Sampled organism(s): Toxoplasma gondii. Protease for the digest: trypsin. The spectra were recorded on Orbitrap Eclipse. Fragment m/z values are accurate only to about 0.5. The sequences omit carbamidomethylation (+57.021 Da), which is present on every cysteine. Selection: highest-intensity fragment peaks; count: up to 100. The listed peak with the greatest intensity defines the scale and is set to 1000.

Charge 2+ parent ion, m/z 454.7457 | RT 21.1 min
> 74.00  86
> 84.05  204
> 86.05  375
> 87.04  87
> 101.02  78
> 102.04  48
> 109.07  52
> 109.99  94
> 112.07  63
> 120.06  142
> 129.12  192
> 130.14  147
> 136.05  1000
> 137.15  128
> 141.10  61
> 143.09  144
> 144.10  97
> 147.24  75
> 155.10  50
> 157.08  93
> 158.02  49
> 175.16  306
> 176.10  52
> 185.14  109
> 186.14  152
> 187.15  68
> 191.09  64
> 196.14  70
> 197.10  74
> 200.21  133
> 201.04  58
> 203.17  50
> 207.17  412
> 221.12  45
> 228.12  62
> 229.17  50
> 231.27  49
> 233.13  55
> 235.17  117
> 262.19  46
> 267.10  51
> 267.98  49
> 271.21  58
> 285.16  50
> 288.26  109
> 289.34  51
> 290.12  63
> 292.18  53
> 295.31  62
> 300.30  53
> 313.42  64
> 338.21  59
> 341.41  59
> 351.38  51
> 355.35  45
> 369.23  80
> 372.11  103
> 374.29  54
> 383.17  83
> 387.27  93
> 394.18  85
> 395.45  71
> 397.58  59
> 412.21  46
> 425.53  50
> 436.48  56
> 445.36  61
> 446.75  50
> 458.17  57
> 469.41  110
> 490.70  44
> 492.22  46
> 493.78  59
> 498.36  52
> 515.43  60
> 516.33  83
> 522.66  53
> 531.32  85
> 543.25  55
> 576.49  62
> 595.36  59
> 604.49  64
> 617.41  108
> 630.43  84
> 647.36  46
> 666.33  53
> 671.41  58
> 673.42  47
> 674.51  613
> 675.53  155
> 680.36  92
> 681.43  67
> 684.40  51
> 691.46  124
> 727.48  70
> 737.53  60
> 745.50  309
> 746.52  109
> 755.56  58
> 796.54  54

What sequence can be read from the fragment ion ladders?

The precursor ion (m/z 454.7457, charge 2+) has a neutral mass of 907.477 Da.

y-ion series, C-terminus onward, starting at 19.018 (water plus a proton):
y1 175.16: +156.14 = R
y2 288.26: +113.10 = L/I
y3 387.27: +99.01 = V
y4 516.33: +129.06 = E
y5 617.41: +101.08 = T
y6 674.51: +57.10 = G
y7 745.50: +70.99 = A
Going from the last y ion to the whole peptide (MH+): 162.98 = Y

b series read N-terminus first; origin at a proton (1.007):
b2 235.17: +234.16 = possibly A + Y, or F + S, or H + P, or M(+15.99) + S (order not shown)
b3 292.18: +57.01 = G

Calculated mass 907.476 Da; matched peptide YAGTEVIR. Note that the steps do not separate L from I.

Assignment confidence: very high, 99%
What each peak is:
175.16 y1
288.26 y2
387.27 y3
516.33 y4
617.41 y5
674.51 y6
745.50 y7
235.17 b2
292.18 b3
157.08 y1-H2O
271.21 y2-NH3
498.36 y4-H2O
727.48 y7-H2O
207.17 a2
86.05 immonium L/I
675.53 y6 iso1
746.52 y7 iso1